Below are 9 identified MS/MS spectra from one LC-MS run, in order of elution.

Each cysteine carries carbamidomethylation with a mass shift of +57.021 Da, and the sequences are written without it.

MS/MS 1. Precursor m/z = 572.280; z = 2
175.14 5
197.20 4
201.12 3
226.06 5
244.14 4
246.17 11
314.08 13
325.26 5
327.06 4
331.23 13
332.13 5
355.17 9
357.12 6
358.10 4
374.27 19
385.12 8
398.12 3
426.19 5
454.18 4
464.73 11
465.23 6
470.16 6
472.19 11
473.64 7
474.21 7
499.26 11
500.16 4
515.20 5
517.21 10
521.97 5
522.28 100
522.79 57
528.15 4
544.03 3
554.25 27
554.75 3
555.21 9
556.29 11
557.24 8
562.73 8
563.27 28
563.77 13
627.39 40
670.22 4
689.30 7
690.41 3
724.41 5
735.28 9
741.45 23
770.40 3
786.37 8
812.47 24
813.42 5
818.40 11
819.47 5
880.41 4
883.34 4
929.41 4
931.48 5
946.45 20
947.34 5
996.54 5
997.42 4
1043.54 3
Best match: EAMANGPVQAR, confident, 99%
What each peak is: y(1) at 175.14, b(2) at 201.12, y(2) at 246.17, b(3)-H2O or y(6)++ at 314.08, b(3) at 332.13, y(3)-NH3 at 357.12, y(3) at 374.27, b(4)-H2O at 385.12, y(9)++ at 472.19, b(5)-H2O at 499.26, b(5) at 517.21, b(6)-H2O at 556.29, precursor-H2O++ at 563.27, y(6) at 627.39, y(7)-NH3 at 724.41, y(7) at 741.45, b(8) at 770.40, y(8) at 812.47, y(8) M+1 at 813.42, b(9)-H2O at 880.41, y(10)-H2O at 996.54

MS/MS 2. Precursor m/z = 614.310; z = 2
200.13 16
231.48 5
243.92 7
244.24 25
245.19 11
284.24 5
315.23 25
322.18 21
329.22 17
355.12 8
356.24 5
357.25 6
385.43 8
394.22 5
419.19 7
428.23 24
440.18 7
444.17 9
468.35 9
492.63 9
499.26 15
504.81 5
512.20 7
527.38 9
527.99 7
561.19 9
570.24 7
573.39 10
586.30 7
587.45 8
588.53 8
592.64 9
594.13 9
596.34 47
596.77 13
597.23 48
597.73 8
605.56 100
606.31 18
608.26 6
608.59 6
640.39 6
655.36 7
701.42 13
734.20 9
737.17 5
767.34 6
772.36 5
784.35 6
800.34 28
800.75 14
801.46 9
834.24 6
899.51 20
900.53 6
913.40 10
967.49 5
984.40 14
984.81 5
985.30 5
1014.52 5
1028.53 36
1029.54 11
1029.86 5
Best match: AQEVVQEEAPK, confident, 99%
What each peak is: b(2) at 200.13, y(2) at 244.24, y(3) at 315.23, b(3) at 329.22, b(4) at 428.23, y(4) at 444.17, b(5) at 527.38, y(5) at 573.39, precursor-H2O++ at 605.56, b(6) at 655.36, y(6) at 701.42, b(7)-NH3 at 767.34, b(7) at 784.35, y(7) at 800.34, y(8) at 899.51, y(8) M+1 at 900.53, b(8) at 913.40, b(9)-NH3 at 967.49, b(9) at 984.40, y(9) at 1028.53, y(9) M+1 at 1029.54

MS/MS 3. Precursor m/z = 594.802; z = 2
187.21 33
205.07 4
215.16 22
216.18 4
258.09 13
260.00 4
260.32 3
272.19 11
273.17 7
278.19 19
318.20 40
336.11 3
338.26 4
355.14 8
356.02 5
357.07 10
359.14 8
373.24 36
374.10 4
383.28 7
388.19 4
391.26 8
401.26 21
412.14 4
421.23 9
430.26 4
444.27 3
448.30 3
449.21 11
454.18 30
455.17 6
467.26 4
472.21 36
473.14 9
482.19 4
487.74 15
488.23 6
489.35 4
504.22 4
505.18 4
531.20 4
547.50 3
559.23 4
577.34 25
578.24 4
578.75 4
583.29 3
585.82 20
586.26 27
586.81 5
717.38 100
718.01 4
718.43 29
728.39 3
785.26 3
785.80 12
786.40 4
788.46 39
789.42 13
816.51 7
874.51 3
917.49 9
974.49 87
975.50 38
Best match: TIGEAPMTNVR, confident, 99%
What each peak is: a(2) at 187.21, b(2) at 215.16, b(3) at 272.19, a(4) at 373.24, b(4)-H2O at 383.28, y(3) at 388.19, b(4) at 401.26, a(5) at 444.27, b(5)-H2O at 454.18, b(5)-H2O M+1 at 455.17, b(5) at 472.21, b(5) M+1 at 473.14, y(9)++ at 487.74, y(4) at 489.35, precursor-H2O++ at 585.82, y(6) at 717.38, y(7) at 788.46, y(7) M+1 at 789.42, y(8) at 917.49, y(9) at 974.49, y(9) M+1 at 975.50

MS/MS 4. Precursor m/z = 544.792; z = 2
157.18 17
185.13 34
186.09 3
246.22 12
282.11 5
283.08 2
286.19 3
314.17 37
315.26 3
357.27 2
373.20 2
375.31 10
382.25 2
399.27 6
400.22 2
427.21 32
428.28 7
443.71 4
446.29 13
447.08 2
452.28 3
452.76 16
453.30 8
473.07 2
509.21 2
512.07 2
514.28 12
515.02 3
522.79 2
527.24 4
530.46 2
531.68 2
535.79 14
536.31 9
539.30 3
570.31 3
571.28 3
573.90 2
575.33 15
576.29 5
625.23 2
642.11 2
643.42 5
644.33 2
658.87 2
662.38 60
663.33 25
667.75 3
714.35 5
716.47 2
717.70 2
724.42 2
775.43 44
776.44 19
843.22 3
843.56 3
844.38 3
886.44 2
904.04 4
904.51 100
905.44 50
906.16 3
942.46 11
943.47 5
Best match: AIEISEAEVK, confident, 99%
What each peak is: a(2) at 157.18, b(2) at 185.13, y(2) at 246.22, a(3) at 286.19, b(3) at 314.17, y(3) at 375.31, a(4) at 399.27, b(4) at 427.21, y(4) at 446.29, y(8)++ at 452.76, b(5) at 514.28, precursor-H2O++ at 535.79, y(5) at 575.33, y(5) M+1 at 576.29, b(6) at 643.42, y(6) at 662.38, y(6) M+1 at 663.33, b(7) at 714.35, y(7) at 775.43, y(7) M+1 at 776.44, b(8) at 843.56, y(8)-H2O at 886.44, y(8) at 904.51, y(8) M+1 at 905.44, b(9) at 942.46, b(9) M+1 at 943.47

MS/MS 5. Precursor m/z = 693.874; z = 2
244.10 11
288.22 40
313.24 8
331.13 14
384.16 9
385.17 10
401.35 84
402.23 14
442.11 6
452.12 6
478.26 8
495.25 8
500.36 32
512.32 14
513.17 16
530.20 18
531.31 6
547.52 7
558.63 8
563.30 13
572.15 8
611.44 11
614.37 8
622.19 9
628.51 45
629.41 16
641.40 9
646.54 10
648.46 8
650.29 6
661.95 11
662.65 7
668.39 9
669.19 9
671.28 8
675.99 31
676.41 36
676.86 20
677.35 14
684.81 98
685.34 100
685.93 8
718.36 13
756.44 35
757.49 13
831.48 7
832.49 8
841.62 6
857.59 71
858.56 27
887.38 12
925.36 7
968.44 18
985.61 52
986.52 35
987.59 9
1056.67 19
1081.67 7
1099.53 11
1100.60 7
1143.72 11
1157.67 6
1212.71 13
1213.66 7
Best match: WGSAQTQQVILR, confident, 99%
What each peak is: b(2) at 244.10, y(2) at 288.22, b(3)-H2O at 313.24, b(3) at 331.13, b(4)-H2O at 384.16, b(4)-NH3 at 385.17, y(3) at 401.35, b(4) at 402.23, y(4) at 500.36, b(5)-H2O at 512.32, b(5)-NH3 at 513.17, b(5) at 530.20, b(5) M+1 at 531.31, y(5)-NH3 at 611.44, b(6)-NH3 at 614.37, y(5) at 628.51, y(5) M+1 at 629.41, precursor-H2O++ at 685.34, y(6) at 756.44, y(6) M+1 at 757.49, y(7) at 857.59, y(7) M+1 at 858.56, b(8) at 887.38, b(9)-H2O at 968.44, y(8) at 985.61, y(9) at 1056.67, b(10)-H2O at 1081.67, b(10) at 1099.53, b(10) M+1 at 1100.60, y(10) at 1143.72, b(11) at 1212.71, b(11) M+1 at 1213.66

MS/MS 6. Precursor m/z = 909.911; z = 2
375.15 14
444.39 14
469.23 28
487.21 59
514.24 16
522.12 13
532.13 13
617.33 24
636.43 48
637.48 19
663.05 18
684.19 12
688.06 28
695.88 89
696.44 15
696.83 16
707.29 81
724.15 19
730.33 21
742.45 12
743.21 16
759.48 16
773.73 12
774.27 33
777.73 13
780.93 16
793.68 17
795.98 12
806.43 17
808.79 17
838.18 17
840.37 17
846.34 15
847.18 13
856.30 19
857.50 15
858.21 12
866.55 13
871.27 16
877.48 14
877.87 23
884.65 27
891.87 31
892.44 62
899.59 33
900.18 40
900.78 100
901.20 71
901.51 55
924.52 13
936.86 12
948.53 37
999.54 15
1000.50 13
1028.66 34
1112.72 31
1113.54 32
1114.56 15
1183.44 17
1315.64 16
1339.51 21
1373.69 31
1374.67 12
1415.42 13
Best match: DESNPEAQAAVANFEAR, confident, 99%
What each peak is: y(3) at 375.15, y(4) at 522.12, y(5) at 636.43, y(5) M+1 at 637.48, y(6) at 707.29, b(7) at 743.21, y(7) at 806.43, b(8) at 871.27, y(8) at 877.48, precursor-H2O++ at 900.78, b(9)-H2O at 924.52, y(9) at 948.53, b(11) at 1112.72, b(12) at 1183.44, y(13) at 1373.69, y(13) M+1 at 1374.67

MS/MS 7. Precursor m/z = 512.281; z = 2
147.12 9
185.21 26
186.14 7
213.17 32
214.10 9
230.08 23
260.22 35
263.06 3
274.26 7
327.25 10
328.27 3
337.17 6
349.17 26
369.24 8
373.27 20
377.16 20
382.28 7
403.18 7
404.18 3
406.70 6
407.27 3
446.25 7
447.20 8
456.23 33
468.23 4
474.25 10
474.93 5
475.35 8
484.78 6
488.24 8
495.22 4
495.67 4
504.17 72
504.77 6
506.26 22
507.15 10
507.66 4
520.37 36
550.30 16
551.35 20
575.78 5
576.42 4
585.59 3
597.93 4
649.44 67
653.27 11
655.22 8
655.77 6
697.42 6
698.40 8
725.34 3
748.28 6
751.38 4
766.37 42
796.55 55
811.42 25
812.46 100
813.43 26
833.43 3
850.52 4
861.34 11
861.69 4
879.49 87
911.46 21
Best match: LVNFFEVR, confident, 99%
What each peak is: a(2) at 185.21, b(2) at 213.17, y(2) at 274.26, b(3) at 327.25, y(5)++ at 349.17, y(3) at 403.18, a(4) at 446.25, b(4)-H2O or y(7)++ at 456.23, b(4) at 474.25, precursor-NH3++ at 504.17, y(4) at 550.30, y(5) at 697.42, y(6) at 811.42

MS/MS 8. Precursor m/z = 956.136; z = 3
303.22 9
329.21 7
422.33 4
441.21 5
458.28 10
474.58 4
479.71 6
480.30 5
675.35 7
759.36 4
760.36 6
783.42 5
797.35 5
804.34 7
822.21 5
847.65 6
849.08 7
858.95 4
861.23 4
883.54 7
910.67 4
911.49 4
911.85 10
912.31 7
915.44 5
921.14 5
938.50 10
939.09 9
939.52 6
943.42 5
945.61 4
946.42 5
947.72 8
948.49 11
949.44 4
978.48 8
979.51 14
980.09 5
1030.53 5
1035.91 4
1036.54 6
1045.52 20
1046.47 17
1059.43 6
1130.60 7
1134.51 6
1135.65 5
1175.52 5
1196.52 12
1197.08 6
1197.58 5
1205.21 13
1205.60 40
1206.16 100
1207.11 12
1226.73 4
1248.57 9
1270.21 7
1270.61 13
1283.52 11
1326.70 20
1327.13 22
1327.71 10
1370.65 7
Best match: SQLEPELLAGLKDGQLESPGEEQDQR, probable, 90%
What each peak is: y(2) at 303.22, b(3) at 329.21, b(4)-NH3 at 441.21, b(4) at 458.28, y(8)++ at 479.71, y(5) at 675.35, b(7) at 797.35, y(6) at 804.34, b(8) at 910.67, b(17)++ at 911.85, y(17)++ at 943.42, y(9) at 1045.52, y(22)++ at 1205.60, y(11)-NH3 at 1270.61

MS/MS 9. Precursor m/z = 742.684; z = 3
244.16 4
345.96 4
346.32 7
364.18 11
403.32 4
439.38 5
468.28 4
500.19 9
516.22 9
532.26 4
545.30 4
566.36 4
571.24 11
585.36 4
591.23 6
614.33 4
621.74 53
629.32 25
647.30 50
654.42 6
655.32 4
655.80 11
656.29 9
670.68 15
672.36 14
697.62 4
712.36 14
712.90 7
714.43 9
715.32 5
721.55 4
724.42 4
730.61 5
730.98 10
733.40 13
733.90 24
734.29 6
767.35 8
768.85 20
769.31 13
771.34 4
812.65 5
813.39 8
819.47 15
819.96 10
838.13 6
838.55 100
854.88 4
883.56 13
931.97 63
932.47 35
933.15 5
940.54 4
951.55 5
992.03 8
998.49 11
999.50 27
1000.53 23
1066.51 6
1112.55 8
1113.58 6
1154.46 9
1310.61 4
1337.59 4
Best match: ESFPGATIIRPSTMFGDEDR, confident, 99%
What each peak is: b(3) at 364.18, b(5)-H2O at 500.19, y(4)-H2O at 516.22, b(6)-H2O at 571.24, b(11)++ at 585.36, y(5) at 591.23, y(17)+++ at 621.74, b(12)++ at 629.32, y(11)++ at 655.80, b(13)-H2O++ or y(18)+++ at 670.68, b(7)-H2O at 672.36, y(12)++ at 712.36, y(13)++ at 768.85, y(14)++ at 819.47, y(15)++ at 854.88, y(16)++ at 883.56, y(17)++ at 931.97, y(10) at 1154.46, y(11) at 1310.61

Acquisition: Biological source: Prymnesium parvum. The peptides come from proteins digested with trypsin. Instrument = Orbitrap Fusion; fragmentation = CID. Fragment tolerance: 0.5 m/z.